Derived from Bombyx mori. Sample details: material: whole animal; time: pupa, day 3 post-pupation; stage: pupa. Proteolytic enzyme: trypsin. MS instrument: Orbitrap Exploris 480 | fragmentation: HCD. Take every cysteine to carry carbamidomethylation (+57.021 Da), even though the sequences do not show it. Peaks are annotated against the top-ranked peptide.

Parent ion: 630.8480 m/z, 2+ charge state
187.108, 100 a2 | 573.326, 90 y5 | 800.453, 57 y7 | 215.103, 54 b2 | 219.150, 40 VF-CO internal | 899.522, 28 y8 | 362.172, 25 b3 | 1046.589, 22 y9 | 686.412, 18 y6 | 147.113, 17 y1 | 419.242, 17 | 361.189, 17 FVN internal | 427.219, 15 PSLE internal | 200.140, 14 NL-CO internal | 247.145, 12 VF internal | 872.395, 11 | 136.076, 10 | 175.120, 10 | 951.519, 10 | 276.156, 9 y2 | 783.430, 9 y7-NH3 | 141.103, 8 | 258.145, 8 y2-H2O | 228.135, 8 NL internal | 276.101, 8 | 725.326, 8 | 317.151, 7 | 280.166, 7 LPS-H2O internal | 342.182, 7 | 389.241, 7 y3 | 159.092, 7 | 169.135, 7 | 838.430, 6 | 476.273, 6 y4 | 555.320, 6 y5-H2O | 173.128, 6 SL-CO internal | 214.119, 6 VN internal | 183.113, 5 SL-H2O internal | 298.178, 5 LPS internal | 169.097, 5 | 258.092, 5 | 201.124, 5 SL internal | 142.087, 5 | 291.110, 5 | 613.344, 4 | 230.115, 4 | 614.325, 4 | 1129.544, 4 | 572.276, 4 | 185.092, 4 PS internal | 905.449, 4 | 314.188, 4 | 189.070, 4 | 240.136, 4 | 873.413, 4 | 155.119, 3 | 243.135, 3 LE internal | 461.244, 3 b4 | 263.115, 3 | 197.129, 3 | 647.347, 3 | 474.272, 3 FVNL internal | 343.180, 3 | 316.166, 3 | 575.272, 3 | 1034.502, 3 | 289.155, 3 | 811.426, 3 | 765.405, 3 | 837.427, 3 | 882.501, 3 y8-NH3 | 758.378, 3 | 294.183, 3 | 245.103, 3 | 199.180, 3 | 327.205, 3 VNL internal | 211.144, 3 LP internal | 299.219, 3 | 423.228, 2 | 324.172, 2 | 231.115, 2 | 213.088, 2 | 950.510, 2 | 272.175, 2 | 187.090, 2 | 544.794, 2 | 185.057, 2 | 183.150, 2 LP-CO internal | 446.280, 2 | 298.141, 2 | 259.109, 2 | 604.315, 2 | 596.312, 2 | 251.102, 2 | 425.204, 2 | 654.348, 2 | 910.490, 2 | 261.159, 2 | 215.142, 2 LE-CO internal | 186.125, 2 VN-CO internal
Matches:
#1 DVFVNLPSLEK 0.99
PTMs: none; Calculated mass: 1259.6762 Da; Intensity explained: 70%; Bond coverage: 9 of 10; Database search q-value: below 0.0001; Protein's organism: Bombyx mori; Precursor neutral mass: 1259.681 Da; Order not fixed by the main ion series: D1-V2